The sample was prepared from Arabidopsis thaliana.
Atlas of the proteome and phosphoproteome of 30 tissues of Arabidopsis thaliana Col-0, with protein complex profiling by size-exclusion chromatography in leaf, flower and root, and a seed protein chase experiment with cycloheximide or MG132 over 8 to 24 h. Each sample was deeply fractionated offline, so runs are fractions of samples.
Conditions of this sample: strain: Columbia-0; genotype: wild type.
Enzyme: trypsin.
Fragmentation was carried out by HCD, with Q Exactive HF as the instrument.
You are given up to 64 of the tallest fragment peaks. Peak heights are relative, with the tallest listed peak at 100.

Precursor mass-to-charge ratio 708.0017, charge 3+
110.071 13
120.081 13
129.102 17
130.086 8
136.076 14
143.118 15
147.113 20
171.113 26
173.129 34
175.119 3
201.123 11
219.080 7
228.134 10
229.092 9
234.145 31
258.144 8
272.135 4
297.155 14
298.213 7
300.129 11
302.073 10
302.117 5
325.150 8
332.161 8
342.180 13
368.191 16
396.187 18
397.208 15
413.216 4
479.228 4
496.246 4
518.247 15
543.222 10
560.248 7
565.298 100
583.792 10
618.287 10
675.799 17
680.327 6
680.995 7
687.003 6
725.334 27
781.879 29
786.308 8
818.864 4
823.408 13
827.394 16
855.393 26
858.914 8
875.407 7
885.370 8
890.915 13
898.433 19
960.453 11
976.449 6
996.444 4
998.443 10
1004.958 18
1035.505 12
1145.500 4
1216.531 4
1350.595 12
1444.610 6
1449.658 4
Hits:
- LGGNAM(+15.99)LVDAEHAFDPAYSK | 0.99
Error: -0.2 ppm
Bond coverage: 17 of 19
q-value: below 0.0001
Residues whose order the peaks leave open: A10-E11, P16-A17
Peaks accounted for: 110.07: imm H, 120.08: imm F, 129.10: y1-H2O, 130.09: y1-NH3, 136.08: imm Y, 143.12: a2, 147.11: y1, 171.11: b2, 219.08: internal AM(+15.99), 228.13: b3, 229.09: internal GGN, 234.15: y2, 300.13: internal GGNA, 325.15: b4-NH3, 332.16: internal PAY, 342.18: b4, 396.19: b5-NH3, 397.21: y3, 413.22: b5, 518.25: y9(2+), 543.22: b6-NH3, 560.25: b6, 565.30: y5, 618.29: y11(2+), 675.80: y12(2+), 680.33: y6, 725.33: y13(2+), 781.88: y14(2+), 818.86: b16-H2O(2+), 827.39: y7, 855.39: y15(2+), 858.91: y16-CH4SO(2+), 890.92: y16(2+), 898.43: y8, 976.45: y18(2+), 996.44: y19-NH3(2+), 1004.96: y19(2+), 1035.51: y9, 1350.60: y12, 1449.66: y13